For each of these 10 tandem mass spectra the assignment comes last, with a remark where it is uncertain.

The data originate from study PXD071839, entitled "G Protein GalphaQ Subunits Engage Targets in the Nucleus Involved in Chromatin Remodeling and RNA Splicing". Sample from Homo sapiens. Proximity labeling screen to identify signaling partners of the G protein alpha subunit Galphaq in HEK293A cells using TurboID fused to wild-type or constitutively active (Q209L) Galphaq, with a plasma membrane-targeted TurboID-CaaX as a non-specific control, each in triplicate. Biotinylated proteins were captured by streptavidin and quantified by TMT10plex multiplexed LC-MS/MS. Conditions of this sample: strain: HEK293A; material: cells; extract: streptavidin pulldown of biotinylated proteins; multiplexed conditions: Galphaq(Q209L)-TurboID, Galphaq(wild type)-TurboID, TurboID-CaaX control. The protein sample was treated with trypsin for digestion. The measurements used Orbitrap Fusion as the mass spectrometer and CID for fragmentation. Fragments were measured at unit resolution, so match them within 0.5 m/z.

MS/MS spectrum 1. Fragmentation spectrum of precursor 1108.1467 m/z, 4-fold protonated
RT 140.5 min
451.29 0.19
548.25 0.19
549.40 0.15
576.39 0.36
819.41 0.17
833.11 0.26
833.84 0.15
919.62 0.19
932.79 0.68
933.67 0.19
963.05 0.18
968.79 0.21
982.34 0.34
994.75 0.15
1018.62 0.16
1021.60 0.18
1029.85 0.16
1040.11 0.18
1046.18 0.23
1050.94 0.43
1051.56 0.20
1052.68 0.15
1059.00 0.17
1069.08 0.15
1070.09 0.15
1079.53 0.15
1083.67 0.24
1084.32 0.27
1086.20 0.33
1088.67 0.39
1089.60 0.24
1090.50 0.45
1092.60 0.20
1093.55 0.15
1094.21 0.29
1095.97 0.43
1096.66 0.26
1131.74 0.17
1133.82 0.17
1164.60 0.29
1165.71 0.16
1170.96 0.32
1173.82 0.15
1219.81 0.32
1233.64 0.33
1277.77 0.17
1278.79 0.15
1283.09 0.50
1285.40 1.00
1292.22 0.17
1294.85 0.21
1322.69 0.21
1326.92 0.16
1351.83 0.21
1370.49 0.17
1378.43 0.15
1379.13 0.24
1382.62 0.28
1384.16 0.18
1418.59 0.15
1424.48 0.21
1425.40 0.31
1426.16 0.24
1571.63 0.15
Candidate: (tmtpro)-ASIPVFPDTK(tmtpro)PYGALGLEVPGK(tmtpro)LPVTTWEK(tmtpro) via the M+2 peak
Posterior probability: 0.99
Mods: a TMTpro tag on the N-terminus, a TMTpro tag on K10, a TMTpro tag on K22 and a TMTpro tag on K30 | Intensity explained: 38% | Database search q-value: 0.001 | From protein: Histone-lysine N-methyltransferase 2D (KMT2D, O14686)
Peaks accounted for: 451.29: y1, 548.25: a3, 576.39: b3, 833.11: b10^2+, 919.62: b6, 932.79: y11^2+, 963.05: b12^2+, 968.79: y5, 982.34: y12^2+, 1050.94: b22^3+, 1083.67: b15^2+, 1088.67: b23^3+, 1131.74: y15^2+ or b8, 1164.60: y7, 1165.71: y7 isotope, 1219.81: y25^3+, 1233.64: b18^2+, 1277.77: y8, 1278.79: y8 isotope, 1283.09: b19^2+, 1382.62: y20^2+

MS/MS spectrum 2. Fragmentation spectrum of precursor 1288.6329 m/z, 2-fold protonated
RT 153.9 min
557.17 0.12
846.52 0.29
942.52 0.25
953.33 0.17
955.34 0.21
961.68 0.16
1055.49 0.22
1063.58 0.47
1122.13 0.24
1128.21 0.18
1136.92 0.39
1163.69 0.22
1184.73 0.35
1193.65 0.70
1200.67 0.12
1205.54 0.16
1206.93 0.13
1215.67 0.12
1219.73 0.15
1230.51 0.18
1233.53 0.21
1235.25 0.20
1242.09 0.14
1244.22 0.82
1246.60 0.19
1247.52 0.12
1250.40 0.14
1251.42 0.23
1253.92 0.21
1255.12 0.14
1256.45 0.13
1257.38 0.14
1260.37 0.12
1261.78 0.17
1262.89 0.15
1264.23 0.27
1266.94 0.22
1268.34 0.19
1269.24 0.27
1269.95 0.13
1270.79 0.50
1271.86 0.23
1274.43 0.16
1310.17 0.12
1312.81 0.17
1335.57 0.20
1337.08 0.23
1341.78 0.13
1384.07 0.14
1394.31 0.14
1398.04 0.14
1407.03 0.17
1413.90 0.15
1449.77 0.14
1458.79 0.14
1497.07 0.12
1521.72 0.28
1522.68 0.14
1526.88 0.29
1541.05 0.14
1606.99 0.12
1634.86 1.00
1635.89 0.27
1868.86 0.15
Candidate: (tmtpro)-LISEVDSDGDGEISFQEFLTA
Posterior probability: 0.90
Mods: a TMTpro tag on the N-terminus | Intensity explained: 26% | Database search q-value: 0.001 | From protein: Calmodulin-like protein 5 (CALML5, Q9NZT1)
Peaks accounted for: 846.52: b5, 942.52: y8, 961.68: b6, 1055.49: y9, 1163.69: b8, 1184.73: y10, 1335.57: b10, 1413.90: y13, 1521.72: b12, 1522.68: b12 isotope, 1634.86: b13, 1635.89: b13 isotope, 1868.86: b15

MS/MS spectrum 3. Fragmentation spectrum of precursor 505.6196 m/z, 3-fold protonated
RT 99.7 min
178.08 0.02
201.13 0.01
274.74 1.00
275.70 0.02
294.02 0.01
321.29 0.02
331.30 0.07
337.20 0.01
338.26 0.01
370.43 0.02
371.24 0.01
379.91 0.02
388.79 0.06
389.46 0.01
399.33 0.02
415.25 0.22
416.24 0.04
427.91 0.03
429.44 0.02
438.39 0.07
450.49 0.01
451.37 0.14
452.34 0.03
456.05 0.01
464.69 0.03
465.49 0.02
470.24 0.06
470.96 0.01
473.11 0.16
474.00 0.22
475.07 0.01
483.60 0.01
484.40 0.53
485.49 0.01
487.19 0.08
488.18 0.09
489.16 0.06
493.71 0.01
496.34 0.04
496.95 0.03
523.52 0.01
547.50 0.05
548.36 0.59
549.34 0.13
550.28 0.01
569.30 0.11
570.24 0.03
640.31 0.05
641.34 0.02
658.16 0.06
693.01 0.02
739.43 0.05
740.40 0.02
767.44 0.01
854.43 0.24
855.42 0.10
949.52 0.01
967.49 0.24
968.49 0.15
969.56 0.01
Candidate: AEGPDVAVDLPK(tmtpro)
Posterior probability: 0.99
Mods: a TMTpro tag on K12 | Intensity explained: 77% | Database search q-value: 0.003 | From protein: Neuroblast differentiation-associated protein AHNAK (AHNAK, Q09666)
Peaks accounted for: 274.74: y2^2+, 331.30: y3^2+, 388.79: y4^2+, 427.91: b9^2+, 438.39: y5^2+, 451.37: y1, 452.34: y1 isotope, 470.24: b5, 474.00: y6^2+, 484.40: b10^2+, 548.36: y2, 549.34: y2 isotope, 569.30: b6, 570.24: b6 isotope, 640.31: b7, 641.34: b7 isotope, 658.16: y10^2+, 739.43: b8, 740.40: b8 isotope, 854.43: b9, 855.42: b9 isotope, 967.49: b10, 968.49: b10 isotope

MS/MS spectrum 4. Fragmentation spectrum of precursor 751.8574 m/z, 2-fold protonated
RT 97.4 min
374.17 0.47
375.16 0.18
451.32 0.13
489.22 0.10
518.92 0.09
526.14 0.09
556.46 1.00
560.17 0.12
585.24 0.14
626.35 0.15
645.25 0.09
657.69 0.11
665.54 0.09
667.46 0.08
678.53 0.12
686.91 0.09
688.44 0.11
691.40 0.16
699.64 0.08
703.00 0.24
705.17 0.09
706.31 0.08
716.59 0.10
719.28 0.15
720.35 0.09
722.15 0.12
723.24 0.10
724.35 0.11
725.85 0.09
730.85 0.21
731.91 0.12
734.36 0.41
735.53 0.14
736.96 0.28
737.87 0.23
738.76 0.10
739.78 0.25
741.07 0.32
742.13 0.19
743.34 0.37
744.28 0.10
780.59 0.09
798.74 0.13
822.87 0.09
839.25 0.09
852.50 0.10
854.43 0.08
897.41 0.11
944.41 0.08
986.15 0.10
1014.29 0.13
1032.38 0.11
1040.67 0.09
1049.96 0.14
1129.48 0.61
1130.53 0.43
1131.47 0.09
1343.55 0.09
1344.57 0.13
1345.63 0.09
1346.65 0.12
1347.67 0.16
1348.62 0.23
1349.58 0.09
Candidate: (tmtpro)-EC(cam)WYAN(deam)GAAR
Posterior probability: 0.40
Peaks accounted for: 374.17: y4, 489.22: y5, 560.17: y6, 1014.29: b5, 1129.48: b6, 1130.53: b6 isotope

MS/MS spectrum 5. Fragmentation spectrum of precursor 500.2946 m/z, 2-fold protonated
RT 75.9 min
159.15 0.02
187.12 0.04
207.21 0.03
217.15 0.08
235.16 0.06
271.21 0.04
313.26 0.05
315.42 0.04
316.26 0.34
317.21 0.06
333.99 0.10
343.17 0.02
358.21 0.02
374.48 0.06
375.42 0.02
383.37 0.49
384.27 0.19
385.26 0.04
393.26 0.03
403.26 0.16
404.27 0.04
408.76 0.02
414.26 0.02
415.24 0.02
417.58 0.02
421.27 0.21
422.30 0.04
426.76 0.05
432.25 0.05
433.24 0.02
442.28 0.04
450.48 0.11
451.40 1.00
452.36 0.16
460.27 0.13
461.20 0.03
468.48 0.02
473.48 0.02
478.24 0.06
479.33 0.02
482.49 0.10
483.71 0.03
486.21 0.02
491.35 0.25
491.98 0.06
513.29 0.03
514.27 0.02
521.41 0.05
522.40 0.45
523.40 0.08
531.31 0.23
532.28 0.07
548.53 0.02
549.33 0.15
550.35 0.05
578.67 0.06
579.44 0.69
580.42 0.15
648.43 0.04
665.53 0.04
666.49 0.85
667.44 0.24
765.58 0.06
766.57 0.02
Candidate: FSVSGAK(tmtpro)
Posterior probability: 0.99
Mods: a TMTpro tag on K7 | Intensity explained: 82% | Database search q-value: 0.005 | From protein: Neuroblast differentiation-associated protein AHNAK (AHNAK, Q09666)
Peaks accounted for: 207.21: a2, 217.15: b2-18, 235.16: b2, 316.26: b3-18, 333.99: y4^2+, 383.37: y5^2+, 393.26: a4, 403.26: b4-18, 404.27: b4-18 isotope, 421.27: b4, 422.30: b4 isotope, 451.40: y1, 452.36: y1 isotope, 460.27: b5-18, 461.20: b5-18 isotope, 478.24: b5, 479.33: b5 isotope, 491.35: prec-18^2+, 522.40: y2, 523.40: y2 isotope, 531.31: b6-18, 532.28: b6-18 isotope, 549.33: b6, 550.35: b6 isotope, 579.44: y3, 580.42: y3 isotope, 648.43: y4-18, 666.49: y4, 667.44: y4 isotope, 765.58: y5, 766.57: y5 isotope

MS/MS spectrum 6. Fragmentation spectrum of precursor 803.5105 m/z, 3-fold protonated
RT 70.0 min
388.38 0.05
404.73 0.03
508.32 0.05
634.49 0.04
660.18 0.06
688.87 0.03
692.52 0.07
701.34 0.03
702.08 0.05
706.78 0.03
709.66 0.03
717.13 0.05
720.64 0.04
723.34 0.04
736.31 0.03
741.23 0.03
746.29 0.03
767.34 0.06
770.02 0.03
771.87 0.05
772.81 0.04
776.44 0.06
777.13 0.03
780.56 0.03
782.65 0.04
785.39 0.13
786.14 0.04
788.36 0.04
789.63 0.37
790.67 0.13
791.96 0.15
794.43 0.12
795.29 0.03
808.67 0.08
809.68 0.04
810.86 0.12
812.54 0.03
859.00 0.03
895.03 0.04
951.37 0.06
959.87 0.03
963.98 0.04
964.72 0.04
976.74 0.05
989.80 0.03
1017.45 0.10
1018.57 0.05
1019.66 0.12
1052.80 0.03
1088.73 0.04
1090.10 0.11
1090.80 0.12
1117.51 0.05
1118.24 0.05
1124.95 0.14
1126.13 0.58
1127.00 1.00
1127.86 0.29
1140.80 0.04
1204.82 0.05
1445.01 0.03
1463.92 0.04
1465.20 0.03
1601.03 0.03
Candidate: (tmtpro)-AK(tmtpro)PAGGPK(tmtpro)PPSGK(tmtpro)
Posterior probability: 0.99
Mods: a TMTpro tag on the N-terminus, a TMTpro tag on K2, a TMTpro tag on K8 and a TMTpro tag on K13 | Intensity explained: 25% | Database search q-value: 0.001 | From protein: T-complex protein 1 subunit theta (CCT8, P50990)
Peaks accounted for: 660.18: y7^2+, 692.52: y4, 717.13: y9^2+, 780.56: a2, 789.63: y5, 791.96: y11-18^2+, 808.67: b2, 809.68: b2 isotope, 810.86: b8^2+, 951.37: b11^2+, 976.74: b4, 1017.45: y12^2+, 1090.80: b6, 1204.82: y6-17, 1601.03: y11

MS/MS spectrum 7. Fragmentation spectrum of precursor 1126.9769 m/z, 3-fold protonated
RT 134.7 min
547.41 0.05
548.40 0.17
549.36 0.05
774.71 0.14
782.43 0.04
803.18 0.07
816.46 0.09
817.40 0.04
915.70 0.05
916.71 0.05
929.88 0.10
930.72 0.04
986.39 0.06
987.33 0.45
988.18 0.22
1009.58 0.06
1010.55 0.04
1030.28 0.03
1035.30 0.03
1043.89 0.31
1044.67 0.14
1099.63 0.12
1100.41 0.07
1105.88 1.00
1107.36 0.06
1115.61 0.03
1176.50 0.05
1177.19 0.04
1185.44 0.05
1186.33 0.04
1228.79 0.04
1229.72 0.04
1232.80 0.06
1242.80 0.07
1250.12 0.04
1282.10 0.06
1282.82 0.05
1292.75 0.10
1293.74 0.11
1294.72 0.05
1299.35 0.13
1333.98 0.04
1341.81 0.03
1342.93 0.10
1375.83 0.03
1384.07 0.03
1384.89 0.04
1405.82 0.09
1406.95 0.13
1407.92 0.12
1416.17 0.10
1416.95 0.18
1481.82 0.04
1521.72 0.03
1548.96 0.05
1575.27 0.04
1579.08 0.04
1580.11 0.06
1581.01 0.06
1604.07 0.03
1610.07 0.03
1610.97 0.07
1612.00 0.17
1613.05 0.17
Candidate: (tmtpro)-LEGPDVSLK(tmtpro)GPGVDLPSVN(deam)LSM(ox)PK(tmtpro)
Posterior probability: 0.65
Peaks accounted for: 547.41: b2, 548.40: y2, 549.36: y2 isotope, 774.71: b9^2+, 782.43: y4, 816.46: b5, 817.40: b5 isotope, 915.70: b6, 916.71: y15^2+, 929.88: b13^2+, 987.33: b14^2+, 1043.89: b15^2+, 1115.61: b8, 1185.44: b18^2+, 1232.80: y18^2+, 1242.80: b19^2+, 1293.74: y9, 1294.72: y9 isotope, 1299.35: b20^2+, 1342.93: b21^2+, 1406.95: y10, 1407.92: y10 isotope, 1416.17: b22^2+, 1416.95: y22^2+, 1521.72: y11

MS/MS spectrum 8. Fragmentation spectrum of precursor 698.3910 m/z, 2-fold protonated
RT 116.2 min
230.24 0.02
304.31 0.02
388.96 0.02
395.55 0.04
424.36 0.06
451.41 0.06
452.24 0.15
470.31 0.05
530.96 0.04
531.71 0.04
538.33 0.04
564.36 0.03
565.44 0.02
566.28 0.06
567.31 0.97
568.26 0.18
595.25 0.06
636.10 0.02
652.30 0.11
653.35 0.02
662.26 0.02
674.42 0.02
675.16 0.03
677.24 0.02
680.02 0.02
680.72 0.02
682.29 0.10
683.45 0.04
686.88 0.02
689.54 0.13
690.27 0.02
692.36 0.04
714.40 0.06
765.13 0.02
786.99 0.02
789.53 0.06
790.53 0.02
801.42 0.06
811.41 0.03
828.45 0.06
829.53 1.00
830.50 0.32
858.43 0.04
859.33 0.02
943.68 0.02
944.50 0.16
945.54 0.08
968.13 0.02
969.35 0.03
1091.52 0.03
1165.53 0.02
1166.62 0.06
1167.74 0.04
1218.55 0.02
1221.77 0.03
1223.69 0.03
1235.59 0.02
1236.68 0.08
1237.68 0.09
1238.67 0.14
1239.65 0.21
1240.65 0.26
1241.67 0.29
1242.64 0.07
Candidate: (tmtpro)-FN(deam)FSGSK(tmtpro)
Posterior probability: 0.99
Mods: a TMTpro tag on the N-terminus, deamidation on N2 and a TMTpro tag on K7 | Intensity explained: 59% | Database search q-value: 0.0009 | From protein: Neuroblast differentiation-associated protein AHNAK (AHNAK, Q09666)
Peaks accounted for: 424.36: a1, 451.41: y1, 452.24: b1, 538.33: y2, 567.31: b2, 568.26: b2 isotope, 595.25: y3, 682.29: y4, 683.45: y4 isotope, 689.54: prec-18^2+, 714.40: b3, 801.42: b4, 811.41: y5-18, 829.53: y5, 830.50: y5 isotope, 858.43: b5, 859.33: b5 isotope, 944.50: y6

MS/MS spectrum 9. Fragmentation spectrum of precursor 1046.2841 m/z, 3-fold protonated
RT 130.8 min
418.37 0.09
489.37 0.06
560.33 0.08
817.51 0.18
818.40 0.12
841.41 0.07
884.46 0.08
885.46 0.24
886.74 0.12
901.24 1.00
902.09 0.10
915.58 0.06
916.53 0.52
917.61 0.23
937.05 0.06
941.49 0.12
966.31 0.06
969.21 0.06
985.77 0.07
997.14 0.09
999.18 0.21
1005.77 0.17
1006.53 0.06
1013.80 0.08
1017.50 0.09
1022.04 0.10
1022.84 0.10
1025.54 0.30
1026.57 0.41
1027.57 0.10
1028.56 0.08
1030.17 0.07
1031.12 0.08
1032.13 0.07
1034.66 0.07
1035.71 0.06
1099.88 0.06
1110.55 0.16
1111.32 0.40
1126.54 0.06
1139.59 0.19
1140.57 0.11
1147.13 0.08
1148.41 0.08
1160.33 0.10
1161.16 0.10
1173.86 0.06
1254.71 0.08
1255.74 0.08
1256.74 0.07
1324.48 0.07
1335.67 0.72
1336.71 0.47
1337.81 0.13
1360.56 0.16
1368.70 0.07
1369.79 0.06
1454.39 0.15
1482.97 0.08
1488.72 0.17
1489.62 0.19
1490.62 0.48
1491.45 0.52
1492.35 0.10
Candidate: (tmtpro)-IAAQEVPIEIK(tmtpro)PVNPSPLSQLQR via the M+1 peak
Posterior probability: 0.80
Close rivals: (tmtpro)-IAAQEVPIEIK(tmtpro)PVN(deam)PSPLSQLQR, probability 0.05
Deamidation and a 13C precursor both add about 1 Da.
From protein: Acyl-coenzyme A thioesterase 8 (ACOT8, O14734)
Peaks accounted for, assuming the first: 418.37: b1, 489.37: b2, 560.33: b3, 817.51: b5, 841.41: y7, 884.46: y13^2+, 901.24: b11^2+, 916.53: b6, 917.61: b6 isotope, 999.18: b13^2+, 1005.77: y15^2+, 1025.54: y9, 1110.55: y17^2+, 1126.54: b8, 1139.59: y10, 1140.57: y10 isotope, 1148.41: b16^2+, 1160.33: y18^2+, 1255.74: b9, 1256.74: b9 isotope, 1324.48: y21^2+, 1335.67: y12, 1336.71: y12 isotope, 1368.70: b10, 1369.79: b10 isotope

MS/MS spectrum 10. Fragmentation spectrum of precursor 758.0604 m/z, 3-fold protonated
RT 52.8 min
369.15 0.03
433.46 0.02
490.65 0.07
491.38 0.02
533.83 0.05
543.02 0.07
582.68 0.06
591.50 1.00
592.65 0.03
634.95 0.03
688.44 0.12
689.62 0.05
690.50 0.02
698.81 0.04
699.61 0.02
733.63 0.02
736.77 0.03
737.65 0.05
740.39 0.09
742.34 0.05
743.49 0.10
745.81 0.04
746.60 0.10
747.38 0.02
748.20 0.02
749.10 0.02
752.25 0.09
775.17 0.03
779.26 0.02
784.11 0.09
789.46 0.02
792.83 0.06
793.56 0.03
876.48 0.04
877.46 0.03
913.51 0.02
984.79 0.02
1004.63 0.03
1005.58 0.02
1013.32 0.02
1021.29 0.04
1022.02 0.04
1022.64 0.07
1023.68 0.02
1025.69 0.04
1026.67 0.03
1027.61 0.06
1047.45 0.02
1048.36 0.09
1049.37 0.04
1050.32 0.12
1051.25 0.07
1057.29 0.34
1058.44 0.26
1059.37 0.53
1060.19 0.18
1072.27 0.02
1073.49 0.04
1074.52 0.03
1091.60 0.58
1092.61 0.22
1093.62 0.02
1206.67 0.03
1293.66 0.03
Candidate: (tmtpro)-K(tmtpro)QNSN(deam)SQSTPGSSGQR
Posterior probability: 0.85
Close rivals: (tmtpro)-K(tmtpro)QN(deam)SNSQSTPGSSGQR, probability 0.05
These differ only in where the modification sits.
Mods: a TMTpro tag on the N-terminus, a TMTpro tag on K1 and deamidation on N5 | Intensity explained: 43% | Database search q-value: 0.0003
Peaks accounted for, assuming the first: 433.46: b2^2+, 591.50: y6 or b5^2+, 634.95: b6^2+, 688.44: y7, 689.62: y7 isotope, 737.65: b1, 752.25: prec-18^3+, 784.11: b9-18^2+, 789.46: y8, 876.48: y9, 1004.63: y10, 1005.58: y10 isotope, 1091.60: y11, 1092.61: y11 isotope, 1206.67: y12, 1293.66: y13